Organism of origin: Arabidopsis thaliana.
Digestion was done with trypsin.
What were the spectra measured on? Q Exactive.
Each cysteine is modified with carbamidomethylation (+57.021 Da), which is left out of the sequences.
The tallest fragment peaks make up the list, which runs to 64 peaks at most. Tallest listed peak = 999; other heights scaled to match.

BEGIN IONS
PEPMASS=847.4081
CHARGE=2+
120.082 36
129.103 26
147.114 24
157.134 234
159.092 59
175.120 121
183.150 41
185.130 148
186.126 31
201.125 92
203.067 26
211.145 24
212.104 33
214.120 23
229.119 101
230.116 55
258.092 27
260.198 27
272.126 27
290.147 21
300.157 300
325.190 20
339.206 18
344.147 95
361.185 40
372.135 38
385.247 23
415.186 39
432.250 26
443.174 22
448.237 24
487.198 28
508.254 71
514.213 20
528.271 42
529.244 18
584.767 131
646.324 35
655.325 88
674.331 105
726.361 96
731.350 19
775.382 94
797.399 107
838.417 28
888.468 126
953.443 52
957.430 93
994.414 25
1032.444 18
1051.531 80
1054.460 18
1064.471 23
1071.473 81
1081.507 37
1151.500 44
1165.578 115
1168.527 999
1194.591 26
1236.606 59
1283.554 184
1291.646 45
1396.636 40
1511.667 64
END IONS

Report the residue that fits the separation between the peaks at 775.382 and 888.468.
The gap comes to 113.086. The residue that fits is leucine or isoleucine (L/I), residue mass 113.084.

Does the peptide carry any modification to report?
No.

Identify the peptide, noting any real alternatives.
VGDWANYLTPEMAAR (99%)

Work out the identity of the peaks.
a(2)	129.103
imm W	159.092
y(1)	175.120
b(3)	272.126
y(4)	448.237
b(5)	529.244
y(6)	674.331
y(7)	775.382
y(8)	888.468
y(9)	1051.531
y(10)	1165.578
y(11)	1236.606

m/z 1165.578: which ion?
m/z 1165.578, ion y(10), the last 10 residues (NYLTPEMAAR), charge 1+.